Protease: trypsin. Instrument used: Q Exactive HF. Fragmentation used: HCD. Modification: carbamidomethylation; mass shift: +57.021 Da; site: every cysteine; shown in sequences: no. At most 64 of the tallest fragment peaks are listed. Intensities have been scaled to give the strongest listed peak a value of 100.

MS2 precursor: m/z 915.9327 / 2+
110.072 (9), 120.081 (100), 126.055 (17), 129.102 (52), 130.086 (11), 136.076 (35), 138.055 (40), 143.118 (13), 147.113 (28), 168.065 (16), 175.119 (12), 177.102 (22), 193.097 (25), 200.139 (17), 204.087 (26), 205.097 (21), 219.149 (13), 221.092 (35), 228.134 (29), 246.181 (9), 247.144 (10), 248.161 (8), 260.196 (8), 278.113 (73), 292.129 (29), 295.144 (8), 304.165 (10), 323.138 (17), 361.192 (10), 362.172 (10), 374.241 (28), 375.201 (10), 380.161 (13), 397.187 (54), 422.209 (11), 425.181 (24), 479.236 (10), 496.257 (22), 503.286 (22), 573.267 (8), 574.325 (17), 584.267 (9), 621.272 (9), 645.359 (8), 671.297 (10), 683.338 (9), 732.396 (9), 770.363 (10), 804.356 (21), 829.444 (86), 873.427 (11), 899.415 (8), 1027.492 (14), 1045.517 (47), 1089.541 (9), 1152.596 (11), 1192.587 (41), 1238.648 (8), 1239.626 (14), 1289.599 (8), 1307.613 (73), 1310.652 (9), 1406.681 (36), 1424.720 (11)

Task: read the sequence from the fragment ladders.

At charge 2+, a precursor m/z of 915.9327 gives a neutral mass of 1829.851 Da.

The y-ion series, read from the C-terminus, with a start of 19.018 (water plus a proton):
y1 147.113: +128.095 = K
y2 246.181: +99.068 = V
y? 374.241: +128.060 = a gap that may be Q, or A + G (this step gives no order)
y? 503.286: +129.045 = E
y? 574.325: +71.039 = A
y? 645.359: +71.034 = A
y? 732.396: +87.037 = S
y? 829.444: +97.048 = P
y? 1045.517: +216.073 = a gap that may be D + T, or E + S (this step gives no order)
y? 1192.587: +147.070 = F
y? 1307.613: +115.026 = D
y? 1406.681: +99.068 = V
How far from the last y ion to MH+? 424.18 = residues not identified by this step

From a start of one proton (1.007), the b ions read from the N-terminal end:
b2 221.092: +220.085 = a gap that may be G + Y (this step gives no order)
b3 278.113: +57.021 = G
b4 425.181: +147.068 = F

Result: <220.085>GFVDF<216.073>PSAAE<128.060>VK, incomplete where a mass is shown.

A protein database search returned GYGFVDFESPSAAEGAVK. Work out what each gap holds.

220.085 = GY (calculated 220.085)
216.073 = ES (calculated 216.075)
128.060 = GA (calculated 128.059)
Total: 1829.847 Da calculated, 1829.851 Da from the precursor.

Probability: 0.99
Fragment assignments:
147.113	y1
246.181	y2
374.241	y4
503.286	y5
574.325	y6
645.359	y7
732.396	y8
829.444	y9
1045.517	y11
1192.587	y12
1307.613	y13
1406.681	y14
221.092	b2
278.113	b3
425.181	b4
129.102	y1-H2O
130.086	y1-NH3
1289.599	y13-H2O
621.272	b6-H2O
193.097	a2
397.187	a4
177.102	internal-GF-CO
205.097	internal-GF
219.149	internal-FV-CO
228.134	internal-GAV
247.144	internal-FV
304.165	internal-GFV
362.172	internal-FVD
120.081	F immonium
136.076	Y immonium